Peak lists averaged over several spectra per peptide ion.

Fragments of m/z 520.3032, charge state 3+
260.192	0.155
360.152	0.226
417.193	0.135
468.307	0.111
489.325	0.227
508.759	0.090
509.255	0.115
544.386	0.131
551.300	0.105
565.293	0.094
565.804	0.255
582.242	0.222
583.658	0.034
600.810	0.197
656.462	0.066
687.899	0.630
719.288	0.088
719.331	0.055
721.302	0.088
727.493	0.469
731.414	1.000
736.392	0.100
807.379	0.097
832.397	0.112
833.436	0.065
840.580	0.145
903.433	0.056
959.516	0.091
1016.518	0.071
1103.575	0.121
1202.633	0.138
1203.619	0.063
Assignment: PSGGGPEHLAILAVLK, probability 0.99
Chemical formula: C71H119N19O20
Intensity explained: 71%
Order not shown by the fragments: G3-E7, L15-K16
Peak annotations: {"y(2)": 260.19, "y(6)": 656.46, "y(7)": 727.49, "y(8)": 840.58, "y(9)²⁺": 489.33, "y(14)²⁺": 687.90, "y(15)²⁺": 731.41, "b(7)": 582.24, "b(8)": 719.29, "b(8)²⁺": 360.15, "b(9)": 832.40, "b(10)": 903.43, "b(11)": 1016.52, "b(11)²⁺": 508.76, "b(12)²⁺": 565.29, "b(13)²⁺": 600.81, "b(11)²⁺ 13C": 509.26}

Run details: Sample: Zea mays. Tandem mass spectra were obtained by CID.